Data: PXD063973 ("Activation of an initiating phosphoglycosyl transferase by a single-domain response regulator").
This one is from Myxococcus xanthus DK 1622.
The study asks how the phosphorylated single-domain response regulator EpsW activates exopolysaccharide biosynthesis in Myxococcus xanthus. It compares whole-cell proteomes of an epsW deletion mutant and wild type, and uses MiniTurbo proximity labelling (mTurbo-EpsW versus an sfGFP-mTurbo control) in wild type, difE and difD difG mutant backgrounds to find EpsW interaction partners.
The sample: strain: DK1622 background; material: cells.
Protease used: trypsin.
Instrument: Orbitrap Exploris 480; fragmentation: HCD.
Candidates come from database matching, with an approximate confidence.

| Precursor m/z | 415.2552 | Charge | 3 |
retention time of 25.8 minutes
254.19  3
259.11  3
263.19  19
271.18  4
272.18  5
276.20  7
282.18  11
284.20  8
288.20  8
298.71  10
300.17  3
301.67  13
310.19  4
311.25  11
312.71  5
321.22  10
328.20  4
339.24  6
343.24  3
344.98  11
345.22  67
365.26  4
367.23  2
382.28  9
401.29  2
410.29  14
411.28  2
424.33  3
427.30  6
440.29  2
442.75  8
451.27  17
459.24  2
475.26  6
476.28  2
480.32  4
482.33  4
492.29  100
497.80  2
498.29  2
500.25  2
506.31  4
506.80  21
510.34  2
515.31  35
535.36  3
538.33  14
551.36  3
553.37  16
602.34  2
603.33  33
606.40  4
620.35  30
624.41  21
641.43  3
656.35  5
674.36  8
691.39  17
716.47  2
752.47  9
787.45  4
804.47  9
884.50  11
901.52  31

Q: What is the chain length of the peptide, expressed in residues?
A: 11 residues long.

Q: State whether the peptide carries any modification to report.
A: No, none to report.

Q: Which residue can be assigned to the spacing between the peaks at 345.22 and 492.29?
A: A residue mass of 147.07, that of phenylalanine (F), matches the observed gap of 147.07.

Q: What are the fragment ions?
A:
ion	m/z
y4+	492.29
y3+	345.22
y9++	515.31
y8+	901.52
y5+	620.35
y9-NH3++	506.80
b6+	624.41
y6+	691.39
y8++	451.27
b5+	553.37
y8-NH3+	884.50
int PLA	282.18
b7+	752.47
y7+	804.47
y8-NH3++	442.75
y6-NH3+	674.36
y2+	288.20
int LKP	339.24
y4-NH3+	475.26
b6++	312.71
y2-NH3+	271.18
y7-NH3+	787.45
b6-H2O+	606.40
y3-NH3+	328.20
b3+	343.24
b5-H2O+	535.36
b4+	440.29

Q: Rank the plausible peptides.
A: TLKPLAQFGLR
Certainty: confident, 99%
Runners-up: none close

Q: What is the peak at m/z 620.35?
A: Peak at m/z 620.35, assigned y5+: the last 5 residues (QFGLR), charge 1+.